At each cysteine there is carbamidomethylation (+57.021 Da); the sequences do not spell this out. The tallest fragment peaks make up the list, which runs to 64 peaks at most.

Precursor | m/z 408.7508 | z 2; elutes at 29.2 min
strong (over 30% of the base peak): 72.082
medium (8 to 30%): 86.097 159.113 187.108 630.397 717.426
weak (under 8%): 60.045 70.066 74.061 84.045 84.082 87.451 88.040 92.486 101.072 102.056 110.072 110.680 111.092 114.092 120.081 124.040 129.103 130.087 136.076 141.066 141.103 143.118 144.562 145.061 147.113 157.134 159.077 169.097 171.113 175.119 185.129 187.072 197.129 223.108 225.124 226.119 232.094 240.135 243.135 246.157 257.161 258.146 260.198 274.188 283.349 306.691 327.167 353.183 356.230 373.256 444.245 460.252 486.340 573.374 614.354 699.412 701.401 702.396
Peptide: VSAVSVVR (99%)
Modifications: none; Chemical formula: C35H65N11O11; Monoisotopic mass: 815.4865 Da; Error: +0.7 ppm; Explained intensity: 61%; Cleavages seen: 6 of 7; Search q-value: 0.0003; Taxon: Dicentrarchus labrax; Neutral mass: 815.487 Da
Identified fragments:
m/z 60.05: imm. S
m/z 72.08: imm. V
m/z 141.07: int. SA-H2O
m/z 143.12: int. AV-CO
m/z 159.08: int. SA
m/z 159.11: a2
m/z 169.10: b2-H2O
m/z 171.11: int. AV
m/z 175.12: y1
m/z 187.11: b2
m/z 240.14: b3-H2O
m/z 257.16: y2-NH3
m/z 258.15: b3
m/z 274.19: y2
m/z 356.23: y3-NH3
m/z 373.26: y3
m/z 444.25: b5
m/z 630.40: y6
m/z 699.41: y7-H2O
m/z 717.43: y7

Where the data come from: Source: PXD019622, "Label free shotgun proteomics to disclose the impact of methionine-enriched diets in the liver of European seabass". Biological source: Dicentrarchus labrax. Proteolysis was carried out with trypsin. These spectra were measured on Q Exactive.